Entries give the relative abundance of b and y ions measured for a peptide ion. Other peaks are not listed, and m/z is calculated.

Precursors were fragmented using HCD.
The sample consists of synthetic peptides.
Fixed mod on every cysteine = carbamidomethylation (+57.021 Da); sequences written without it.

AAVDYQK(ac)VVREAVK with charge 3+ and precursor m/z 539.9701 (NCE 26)
{143.081, 130} = b2
{147.113, 30} = y1
{242.150, 30} = b3
{246.181, 10} = y2
{357.177, 10} = b4
{485.806, 30} = y8++
{549.835, 70} = y9++
{602.362, 10} = y5
{631.367, 310} = y10++
{688.880, 999} = y11++
{701.430, 10} = y6
{738.414, 909} = y12++
{773.933, 150} = y13++
{800.499, 10} = y7

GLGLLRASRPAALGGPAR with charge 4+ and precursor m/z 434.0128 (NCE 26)
{171.113, 30} = b2
{457.252, 30} = y5
{464.944, 20} = y14+++
{502.639, 20} = y15+++
{521.646, 999} = y16+++
{582.354, 40} = b12++

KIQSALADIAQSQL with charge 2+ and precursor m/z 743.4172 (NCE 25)
{132.102, 20} = y1
{242.186, 50} = b2
{260.160, 470} = y2
{347.193, 759} = y3
{370.245, 180} = b3
{414.235, 110} = b8++
{470.777, 240} = b9++
{475.251, 300} = y4
{506.295, 420} = b10++
{528.314, 250} = b5
{546.288, 380} = y5
{570.325, 310} = b11++
{613.841, 420} = b12++
{641.398, 460} = b6
{659.372, 110} = y6
{677.870, 200} = b13++
{712.435, 420} = b7
{774.399, 90} = y7
{827.462, 549} = b8
{845.436, 130} = y8
{940.546, 999} = b9
{958.520, 60} = y9
{1011.583, 779} = b10
{1029.557, 20} = y10
{1116.589, 40} = y11
{1139.642, 789} = b11
{1226.674, 290} = b12

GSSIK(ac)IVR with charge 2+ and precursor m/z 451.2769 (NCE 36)
{145.061, 50} = b2
{175.119, 300} = y1
{232.093, 20} = b3
{274.187, 180} = y2
{279.192, 60} = y4++
{335.734, 40} = y5++
{387.271, 380} = y3
{557.377, 999} = y4
{670.461, 230} = y5
{757.493, 220} = y6

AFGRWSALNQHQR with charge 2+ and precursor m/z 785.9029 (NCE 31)
{175.119, 950} = y1
{219.113, 292} = b2
{303.178, 292} = y2
{432.235, 609} = b4
{440.236, 317} = y3
{568.295, 171} = y4
{570.289, 97} = y9++
{618.315, 97} = b5
{634.818, 268} = b11++
{676.850, 146} = y11++
{682.338, 317} = y5
{698.847, 487} = b12++
{705.347, 122} = b6
{750.384, 122} = y12++
{776.384, 219} = b7
{795.422, 268} = y6
{866.459, 317} = y7
{889.468, 146} = b8
{953.491, 658} = y8
{1003.511, 244} = b9
{1131.569, 414} = b10
{1139.570, 999} = y9
{1268.628, 268} = b11
{1396.687, 439} = b12

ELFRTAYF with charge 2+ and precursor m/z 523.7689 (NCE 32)
{166.086, 999} = y1
{243.134, 80} = b2
{329.150, 260} = y2
{546.303, 40} = b4
{647.351, 70} = b5
{657.336, 200} = y5
{718.388, 519} = b6
{804.404, 739} = y6
{881.452, 410} = b7
{917.488, 50} = y7

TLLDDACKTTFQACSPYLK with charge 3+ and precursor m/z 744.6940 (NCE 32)
{147.113, 310} = y1
{215.139, 999} = b2
{260.197, 160} = y2
{423.260, 90} = y3
{520.313, 549} = y4
{607.345, 290} = y5
{722.369, 110} = y12++
{767.376, 230} = y6
{802.384, 170} = y13++
{837.903, 130} = y14++
{838.413, 480} = y7
{895.416, 270} = y15++
{952.930, 270} = y16++
{966.471, 290} = y8
{1009.471, 400} = y17++
{1113.540, 260} = y9
{1119.535, 90} = b10
{1214.587, 290} = y10
{1315.635, 360} = y11
{1443.730, 130} = y12

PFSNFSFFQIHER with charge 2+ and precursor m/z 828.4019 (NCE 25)
{175.119, 190} = y1
{245.128, 230} = b2
{304.162, 80} = y2
{332.160, 190} = b3
{441.220, 440} = y3
{446.203, 80} = b4
{554.305, 200} = y4
{593.272, 280} = b5
{662.825, 80} = y10++
{682.363, 180} = y5
{706.341, 539} = y11++
{779.875, 390} = y12++
{827.372, 80} = b7
{829.432, 470} = y6
{976.500, 430} = y7
{1063.532, 999} = y8
{1210.600, 360} = y9
{1324.643, 300} = y10
{1411.675, 669} = y11
{1481.685, 80} = b12

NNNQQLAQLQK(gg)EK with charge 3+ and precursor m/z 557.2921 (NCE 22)
{147.113, 100} = y1
{229.093, 280} = b2
{276.155, 110} = y2
{323.680, 80} = y4++
{343.136, 50} = b3
{380.222, 270} = y5++
{444.251, 270} = y6++
{471.195, 100} = b4
{479.769, 340} = y7++
{518.293, 490} = y3
{536.311, 240} = y8++
{599.253, 619} = b5
{600.341, 120} = y9++
{646.352, 999} = y4
{664.370, 200} = y10++
{697.860, 60} = b11++
{712.337, 490} = b6
{721.392, 789} = y11++
{759.436, 909} = y5
{762.382, 50} = b12++
{778.413, 280} = y12++
{887.495, 709} = y6
{911.433, 290} = b8
{958.532, 300} = y7
{1024.517, 30} = b9
{1071.616, 50} = y8
{1199.674, 30} = y9

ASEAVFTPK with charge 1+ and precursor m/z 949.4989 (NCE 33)
{147.113, 140} = y1
{159.076, 140} = b2
{244.166, 929} = y2
{288.119, 529} = b3
{345.213, 509} = y3
{359.156, 999} = b4
{458.225, 440} = b5
{492.282, 240} = y4
{591.350, 90} = y5
{605.293, 130} = b6
{662.387, 70} = y6
{706.341, 120} = b7
{791.430, 30} = y7
{878.462, 10} = y8

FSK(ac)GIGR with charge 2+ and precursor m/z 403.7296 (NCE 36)
{175.119, 180} = y1
{232.140, 150} = y2
{235.108, 50} = b2
{286.679, 70} = y5++
{345.224, 110} = y3
{402.246, 999} = y4
{572.352, 460} = y5
{659.383, 839} = y6

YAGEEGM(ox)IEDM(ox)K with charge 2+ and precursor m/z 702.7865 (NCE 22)
{147.113, 110} = y1
{235.108, 779} = b2
{292.129, 180} = b3
{294.148, 470} = y2
{409.175, 400} = y3
{421.172, 410} = b4
{492.704, 60} = y8++
{538.218, 420} = y4
{550.214, 300} = b5
{557.226, 30} = y9++
{585.736, 999} = y10++
{607.236, 50} = b6
{621.255, 450} = y11++
{651.302, 250} = y5
{754.271, 110} = b7
{798.337, 90} = y6
{855.359, 669} = y7
{867.355, 180} = b8
{984.401, 519} = y8
{996.398, 170} = b9
{1111.425, 200} = b10
{1113.444, 90} = y9
{1170.465, 699} = y10
{1241.502, 90} = y11
{1258.460, 50} = b11

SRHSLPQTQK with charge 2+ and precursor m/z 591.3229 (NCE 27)
{147.113, 240} = y1
{244.140, 110} = b2
{275.171, 160} = y2
{376.219, 160} = y3
{403.717, 70} = b7++
{454.241, 190} = b8++
{468.231, 80} = b4
{504.278, 80} = y4
{518.270, 150} = b9++
{581.315, 999} = b5
{601.330, 769} = y5
{678.368, 100} = b6
{806.427, 280} = b7
{907.474, 220} = b8
{938.505, 130} = y8
{1035.533, 170} = b9

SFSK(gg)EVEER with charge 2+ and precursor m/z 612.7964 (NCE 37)
{175.119, 270} = y1
{235.108, 569} = b2
{304.162, 400} = y2
{433.204, 260} = y3
{495.746, 130} = y7++
{532.273, 400} = y4
{661.315, 839} = y5
{903.453, 270} = y6
{990.485, 999} = y7